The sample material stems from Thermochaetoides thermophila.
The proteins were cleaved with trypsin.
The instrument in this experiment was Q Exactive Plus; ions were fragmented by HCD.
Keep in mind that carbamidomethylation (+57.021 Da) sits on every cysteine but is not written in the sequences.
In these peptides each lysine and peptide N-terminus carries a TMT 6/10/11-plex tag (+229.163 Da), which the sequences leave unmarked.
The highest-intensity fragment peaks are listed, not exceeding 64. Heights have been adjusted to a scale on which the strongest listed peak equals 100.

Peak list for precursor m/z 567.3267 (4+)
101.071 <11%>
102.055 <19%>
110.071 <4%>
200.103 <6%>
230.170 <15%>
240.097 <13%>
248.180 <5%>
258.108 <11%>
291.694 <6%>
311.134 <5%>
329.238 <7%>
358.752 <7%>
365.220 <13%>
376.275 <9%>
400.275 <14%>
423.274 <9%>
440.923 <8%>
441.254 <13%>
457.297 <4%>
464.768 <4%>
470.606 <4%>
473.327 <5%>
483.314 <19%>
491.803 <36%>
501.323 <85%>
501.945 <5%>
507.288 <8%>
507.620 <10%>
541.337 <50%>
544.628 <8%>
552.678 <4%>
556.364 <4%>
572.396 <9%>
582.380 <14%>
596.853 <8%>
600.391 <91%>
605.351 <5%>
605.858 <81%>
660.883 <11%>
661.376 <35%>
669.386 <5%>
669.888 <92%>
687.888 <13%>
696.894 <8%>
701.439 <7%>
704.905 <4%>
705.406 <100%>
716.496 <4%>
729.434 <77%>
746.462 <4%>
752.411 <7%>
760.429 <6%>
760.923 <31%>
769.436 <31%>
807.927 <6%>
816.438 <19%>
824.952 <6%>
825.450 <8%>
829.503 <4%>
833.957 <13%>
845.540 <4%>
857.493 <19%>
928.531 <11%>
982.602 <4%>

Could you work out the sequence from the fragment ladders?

At charge 4+, a precursor m/z of 567.3267 gives a neutral mass of 2265.278 Da.

From a start of water plus a proton (19.018), the y ions read from the C-terminal end:
y1 376.275: +357.257 = K(+229.16)
y 716.496: +340.221 = residues not identified by this step
y 845.540: +129.044 = E
y 982.602: +137.062 = H
From the final y ion to the full peptide (MH+): 1283.68 = residues not identified by this step

The b-ion series, read from the N-terminus, with a start of 1.007 (one proton):
b1 329.238: +328.231 = V with the terminal +229.16
b2 400.275: +71.037 = A
b3 501.323: +101.048 = T
b4 600.391: +99.068 = V
b5 729.434: +129.043 = E
b6 857.493: +128.059 = Q
b7 928.531: +71.038 = A

Between the cleavages of b 928.531 and y 982.602, by the precursor mass: 356.16 = residues not identified by this step

These steps get as far as VATVEQA[356.16]HE[340.221]K, leaving the gaps open.

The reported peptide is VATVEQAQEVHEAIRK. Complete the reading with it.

- QEV: calculated 356.170, observed 356.16
- AIR: calculated 340.222, observed 340.221
The peptide's calculated mass is 2265.285 Da.

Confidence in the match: confident, 99%
Explained peaks: 376.275 [y1]; 716.496 [y4]; 358.752 [y4²⁺]; 845.540 [y5]; 423.274 [y5²⁺]; 982.602 [y6]; 491.803 [y6²⁺]; 541.337 [y7²⁺]; 605.858 [y8²⁺]; 669.888 [y9²⁺]; 705.406 [y10²⁺]; 470.606 [y10³⁺]; 769.436 [y11²⁺]; 833.957 [y12²⁺]; 329.238 [b1]; 400.275 [b2]; 501.323 [b3]; 600.391 [b4]; 729.434 [b5]; 857.493 [b6]; 928.531 [b7]; 596.853 [y8-H2O²⁺]; 660.883 [y9-H2O²⁺]; 661.376 [y9-NH3²⁺]; 696.894 [y10-NH3²⁺]; 760.429 [y11-H2O²⁺]; 760.923 [y11-NH3²⁺]; 824.952 [y12-H2O²⁺]; 825.450 [y12-NH3²⁺]; 483.314 [b3-H2O]; 582.380 [b4-H2O]; 473.327 [a3]; 572.396 [a4]; 701.439 [a5]; 829.503 [a6]; 200.103 [internal QA]; 240.097 [internal EQ-H2O]; 258.108 [internal EQ]; 101.071 [Q immonium]; 102.055 [E immonium]; 110.071 [H immonium]; 230.170 [whole tag]